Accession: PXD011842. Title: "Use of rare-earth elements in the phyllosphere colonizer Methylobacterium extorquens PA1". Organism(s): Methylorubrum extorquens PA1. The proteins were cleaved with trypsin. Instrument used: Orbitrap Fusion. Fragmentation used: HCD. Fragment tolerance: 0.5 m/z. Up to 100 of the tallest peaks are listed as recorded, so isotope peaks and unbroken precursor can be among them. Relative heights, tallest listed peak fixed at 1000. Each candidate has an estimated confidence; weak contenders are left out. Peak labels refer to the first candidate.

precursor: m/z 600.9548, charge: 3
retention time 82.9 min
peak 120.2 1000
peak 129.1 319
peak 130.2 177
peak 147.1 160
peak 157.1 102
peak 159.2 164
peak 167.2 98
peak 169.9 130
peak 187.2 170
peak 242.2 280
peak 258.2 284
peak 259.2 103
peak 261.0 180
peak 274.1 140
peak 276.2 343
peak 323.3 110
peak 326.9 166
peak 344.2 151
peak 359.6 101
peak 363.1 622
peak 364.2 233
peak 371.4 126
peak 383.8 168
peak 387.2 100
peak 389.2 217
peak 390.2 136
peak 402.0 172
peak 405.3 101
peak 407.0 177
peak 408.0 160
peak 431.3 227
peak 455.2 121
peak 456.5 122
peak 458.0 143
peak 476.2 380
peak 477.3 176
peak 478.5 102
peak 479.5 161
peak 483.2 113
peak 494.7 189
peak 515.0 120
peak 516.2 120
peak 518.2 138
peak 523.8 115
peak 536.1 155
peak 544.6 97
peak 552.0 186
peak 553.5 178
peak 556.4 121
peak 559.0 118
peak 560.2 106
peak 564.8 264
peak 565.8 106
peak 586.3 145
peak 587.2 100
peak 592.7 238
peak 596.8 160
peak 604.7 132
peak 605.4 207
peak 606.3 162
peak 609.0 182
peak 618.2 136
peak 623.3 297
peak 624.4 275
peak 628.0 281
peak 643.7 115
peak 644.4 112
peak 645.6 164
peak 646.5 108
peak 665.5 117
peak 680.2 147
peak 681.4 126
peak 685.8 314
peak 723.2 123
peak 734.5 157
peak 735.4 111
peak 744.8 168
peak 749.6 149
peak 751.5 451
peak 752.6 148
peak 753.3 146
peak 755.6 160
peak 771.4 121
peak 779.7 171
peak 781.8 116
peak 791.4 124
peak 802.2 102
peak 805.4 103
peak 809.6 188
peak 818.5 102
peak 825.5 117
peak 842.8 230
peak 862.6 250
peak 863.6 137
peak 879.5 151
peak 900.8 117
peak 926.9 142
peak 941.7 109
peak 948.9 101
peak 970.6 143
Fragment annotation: F immonium at 120.2 | y1-H2O at 129.1 | y1 at 147.1 | b2 at 261.0 | y2 at 276.2 | y3 at 363.1 | b7++ at 405.3 | y4 at 476.2 | b4-H2O at 518.2 | y5 or b5 at 623.3 | b6 at 680.2 | y6 at 751.5 | y6 iso1 at 752.6 | y7 at 879.5
Peptide: EMFQSGELQQFLSEK (99%)
PTMs: none
Molecular formula: C79H121N19O27S
Share of listed intensity explained: 25%
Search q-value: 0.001
From protein: Glutaredoxin (grxD, A0A1P8QLX2)
Residues: 89-103
Organism: Methylorubrum extorquens